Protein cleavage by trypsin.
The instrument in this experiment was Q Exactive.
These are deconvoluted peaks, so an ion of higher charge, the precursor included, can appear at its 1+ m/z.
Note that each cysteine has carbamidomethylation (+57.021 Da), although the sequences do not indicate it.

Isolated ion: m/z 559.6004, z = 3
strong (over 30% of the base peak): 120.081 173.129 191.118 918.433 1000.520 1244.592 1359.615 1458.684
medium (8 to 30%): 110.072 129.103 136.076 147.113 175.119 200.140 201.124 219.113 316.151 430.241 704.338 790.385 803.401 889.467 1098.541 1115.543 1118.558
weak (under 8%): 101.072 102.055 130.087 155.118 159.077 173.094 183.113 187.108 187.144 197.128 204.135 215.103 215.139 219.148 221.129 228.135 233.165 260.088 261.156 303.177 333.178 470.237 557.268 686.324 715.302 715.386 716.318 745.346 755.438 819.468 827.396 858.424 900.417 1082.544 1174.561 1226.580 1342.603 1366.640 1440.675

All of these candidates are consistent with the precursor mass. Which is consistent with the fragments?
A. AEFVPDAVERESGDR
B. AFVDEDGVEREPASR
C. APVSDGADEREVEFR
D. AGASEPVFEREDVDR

B fits best.

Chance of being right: 0.99
Matched peaks:
m/z 175.12: y1
m/z 430.24: y4
m/z 715.39: y6
m/z 1000.52: y9
m/z 1115.54: y10
m/z 1244.59: y11
m/z 1359.62: y12
m/z 1458.68: y13
m/z 219.11: b2
m/z 827.40: y7-NH3
m/z 1226.58: y11-H2O
m/z 1440.68: y13-H2O
m/z 191.12: a2
m/z 159.08: internal AS
m/z 187.11: internal VD-CO
m/z 215.10: internal VD
m/z 102.06: immonium E
m/z 120.08: immonium F